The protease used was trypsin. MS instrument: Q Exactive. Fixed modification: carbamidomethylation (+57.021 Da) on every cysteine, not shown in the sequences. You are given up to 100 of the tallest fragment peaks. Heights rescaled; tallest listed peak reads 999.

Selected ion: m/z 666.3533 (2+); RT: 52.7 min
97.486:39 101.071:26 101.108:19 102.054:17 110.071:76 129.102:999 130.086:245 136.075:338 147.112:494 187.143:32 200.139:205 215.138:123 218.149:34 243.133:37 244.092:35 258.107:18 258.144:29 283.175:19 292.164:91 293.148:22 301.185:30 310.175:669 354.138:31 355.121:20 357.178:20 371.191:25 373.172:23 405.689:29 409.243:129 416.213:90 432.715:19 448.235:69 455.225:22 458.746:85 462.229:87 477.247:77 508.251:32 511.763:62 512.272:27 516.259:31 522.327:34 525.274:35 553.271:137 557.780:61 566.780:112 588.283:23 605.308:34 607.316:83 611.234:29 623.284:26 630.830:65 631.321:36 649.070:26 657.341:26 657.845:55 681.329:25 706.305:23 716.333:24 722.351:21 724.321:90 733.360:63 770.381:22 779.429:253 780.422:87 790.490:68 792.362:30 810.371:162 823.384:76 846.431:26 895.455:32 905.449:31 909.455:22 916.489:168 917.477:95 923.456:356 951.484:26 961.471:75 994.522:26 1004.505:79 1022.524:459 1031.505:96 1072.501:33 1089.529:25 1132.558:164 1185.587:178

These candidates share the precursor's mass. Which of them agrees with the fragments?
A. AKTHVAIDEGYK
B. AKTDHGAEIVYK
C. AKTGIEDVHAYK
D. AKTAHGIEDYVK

Candidate B, AKTDHGAEIVYK. Matched ions (b and y): 12 for A, 24 for B, 13 for C and 12 for D.

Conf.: almost certain, 99%
Assignments: 147.112 [y1], 310.175 [y2], 409.243 [y3], 522.327 [y4], 779.429 [y7], 916.489 [y8], 458.746 [y8(2+)], 1031.505 [y9], 516.259 [y9(2+)], 1132.558 [y10], 566.780 [y10(2+)], 630.830 [y11(2+)], 200.139 [b2], 301.185 [b3], 416.213 [b4], 553.271 [b5], 681.329 [b7], 810.371 [b8], 405.689 [b8(2+)], 923.456 [b9], 462.229 [b9(2+)], 1022.524 [b10], 511.763 [b10(2+)], 1185.587 [b11], 129.102 [y1-H2O], 130.086 [y1-NH3], 292.164 [y2-H2O], 293.148 [y2-NH3], 557.780 [y10-H2O(2+)], 283.175 [b3-H2O], 792.362 [b8-H2O], 905.449 [b9-H2O], 1004.505 [b10-H2O], 525.274 [a5], 895.455 [a9], 994.522 [a10], 657.341 [precursor-H2O(2+)], 215.138 [internal EI-CO], 243.133 [internal EI], 258.107 [internal GAE], 354.138 [internal TDH], 371.191 [internal GAEI], 101.108 [Imm-K], 102.054 [Imm-E], 110.071 [Imm-H], 136.075 [Imm-Y]